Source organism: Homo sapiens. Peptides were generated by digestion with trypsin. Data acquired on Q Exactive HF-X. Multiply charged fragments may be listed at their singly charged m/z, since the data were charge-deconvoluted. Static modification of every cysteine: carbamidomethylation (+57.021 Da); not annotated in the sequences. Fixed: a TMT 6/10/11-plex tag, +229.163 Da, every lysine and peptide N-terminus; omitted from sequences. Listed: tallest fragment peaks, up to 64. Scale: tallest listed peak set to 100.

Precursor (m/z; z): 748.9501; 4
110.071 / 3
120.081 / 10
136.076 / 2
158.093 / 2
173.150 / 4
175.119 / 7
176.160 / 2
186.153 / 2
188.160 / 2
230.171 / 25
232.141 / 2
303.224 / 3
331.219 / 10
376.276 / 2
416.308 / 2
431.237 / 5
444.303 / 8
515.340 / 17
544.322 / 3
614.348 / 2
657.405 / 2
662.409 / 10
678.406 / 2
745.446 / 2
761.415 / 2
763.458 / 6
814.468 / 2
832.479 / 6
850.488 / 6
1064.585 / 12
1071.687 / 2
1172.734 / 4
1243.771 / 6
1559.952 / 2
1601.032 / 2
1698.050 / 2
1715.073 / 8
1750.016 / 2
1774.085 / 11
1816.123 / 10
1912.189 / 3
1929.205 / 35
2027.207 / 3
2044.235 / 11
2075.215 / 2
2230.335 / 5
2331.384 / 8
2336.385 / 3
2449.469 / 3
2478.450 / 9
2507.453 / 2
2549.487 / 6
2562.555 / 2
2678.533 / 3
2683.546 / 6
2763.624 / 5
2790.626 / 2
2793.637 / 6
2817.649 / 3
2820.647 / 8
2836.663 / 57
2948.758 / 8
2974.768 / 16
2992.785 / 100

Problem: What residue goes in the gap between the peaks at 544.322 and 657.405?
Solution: Here the gap is 113.083, a match for leucine or isoleucine (L/I) with its residue mass of 113.084.

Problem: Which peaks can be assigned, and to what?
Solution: 175.12 y1 +R | 232.14 y2 +G | 431.24 y4 +AQ | 544.32 y5 +I | 657.41 y6 +L | 1071.69 y8 +GK | 1172.73 y9 +T | 1243.77 y10 +A | 1601.03 y11 +K | 1715.07 y12 +N | 1816.12 y13 +T | 1929.21 y14 +L | 2044.24 y15 +D | 2230.34 y17 +SV | 2331.38 y18 +T | 2478.45 y19 +F | 2549.49 y20 +A | 331.22 b1 +T | 444.30 b2 +L | 515.34 b3 +A | 662.41 b4 +F | 763.46 b5 +T | 850.49 b6 +S | 1064.59 b8 +VD | 1750.02 b12 | 2336.39 b16 | 2449.47 b17 +L | 2562.56 b18 +I | 158.09 y1-NH3 | 1698.05 y12-NH3 | 1912.19 y14-NH3 | 2027.21 y15-NH3 | 745.45 b5-H2O | 832.48 b6-H2O | 303.22 a1 | 416.31 a2 | 2992.79 precursor | 120.08 immonium F | 230.17 cleaved tag

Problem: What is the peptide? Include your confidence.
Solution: TLAFTSVDLTNKATGKLIAQGR
Probability: 0.99

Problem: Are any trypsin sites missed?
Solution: 2, namely after K12 and K16.